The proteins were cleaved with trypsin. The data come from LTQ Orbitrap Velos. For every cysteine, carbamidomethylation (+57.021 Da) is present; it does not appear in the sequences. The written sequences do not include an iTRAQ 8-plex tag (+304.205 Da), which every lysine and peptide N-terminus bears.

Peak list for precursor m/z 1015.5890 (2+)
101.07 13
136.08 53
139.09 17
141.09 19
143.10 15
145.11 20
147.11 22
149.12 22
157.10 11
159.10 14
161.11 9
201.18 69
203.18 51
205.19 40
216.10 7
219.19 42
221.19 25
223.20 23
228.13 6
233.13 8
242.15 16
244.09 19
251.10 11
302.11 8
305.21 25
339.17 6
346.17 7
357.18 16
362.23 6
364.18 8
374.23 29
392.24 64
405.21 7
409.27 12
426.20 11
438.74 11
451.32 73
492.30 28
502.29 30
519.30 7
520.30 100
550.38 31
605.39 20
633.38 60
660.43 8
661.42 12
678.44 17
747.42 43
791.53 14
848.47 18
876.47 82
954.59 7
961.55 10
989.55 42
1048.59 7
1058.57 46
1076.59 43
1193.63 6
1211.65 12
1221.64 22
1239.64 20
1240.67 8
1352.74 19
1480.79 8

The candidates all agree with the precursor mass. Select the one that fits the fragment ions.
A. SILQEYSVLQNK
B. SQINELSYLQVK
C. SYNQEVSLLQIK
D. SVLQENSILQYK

It's B: SQINELSYLQVK.

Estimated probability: 0.99
Ions assigned:
imm(Q)	101.07
imm(Y)	136.08
internal NE-CO	216.10
internal IN	228.13
internal QI	242.15
internal NE	244.09
whole tag	305.21
internal INE-H2O	339.17
internal LSY-H2O	346.17
internal INE	357.18
internal LSY	364.18
b1	392.24
internal YLQ	405.21
y1	451.32
a2	492.30
b2-H2O	502.29
b2	520.30
y2	550.38
a3	605.39
b3	633.38
y3-H2O	660.43
y3-NH3	661.42
y3	678.44
b4	747.42
y4	791.53
a5	848.47
b5	876.47
y5	954.59
a6	961.55
b6	989.55
a7	1048.59
b7-H2O	1058.57
b7	1076.59
a8	1211.65
b8-H2O	1221.64
b8	1239.64
b9	1352.74
b10	1480.79